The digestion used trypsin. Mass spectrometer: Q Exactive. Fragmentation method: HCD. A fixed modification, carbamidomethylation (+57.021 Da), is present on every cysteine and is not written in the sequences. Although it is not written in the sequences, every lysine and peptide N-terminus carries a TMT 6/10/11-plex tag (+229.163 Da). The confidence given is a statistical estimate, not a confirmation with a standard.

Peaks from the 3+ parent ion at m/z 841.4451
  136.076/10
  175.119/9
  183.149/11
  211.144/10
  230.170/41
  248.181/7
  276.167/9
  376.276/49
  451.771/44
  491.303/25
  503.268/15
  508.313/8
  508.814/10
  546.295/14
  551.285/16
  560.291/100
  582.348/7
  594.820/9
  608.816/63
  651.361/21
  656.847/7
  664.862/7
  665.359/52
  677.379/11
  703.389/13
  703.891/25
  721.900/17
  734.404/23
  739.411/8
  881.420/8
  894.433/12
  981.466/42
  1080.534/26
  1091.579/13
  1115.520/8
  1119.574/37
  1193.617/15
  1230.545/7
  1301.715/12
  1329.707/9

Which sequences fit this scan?
RFSPNSSNPIIVSCGWDK [99%]

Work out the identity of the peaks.
183.15 = int PI-CO, 211.14 = int PI, 230.17 = whole tag, 376.28 = y1, 491.30 = y2, 503.27 = b7^2, 551.29 = b8-H2O^2, 560.29 = b8^2, 608.82 = b9^2, 656.85 = b10-NH3^2, 665.36 = b10^2, 677.38 = y3, 721.90 = b11^2, 734.40 = y4, 894.43 = y5, 981.47 = y6, 1080.53 = y7, 1091.58 = a8, 1119.57 = b8, 1193.62 = y8, 1301.72 = a10, 1329.71 = b10

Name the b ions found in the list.
b7, b8, b9, b10 and b11.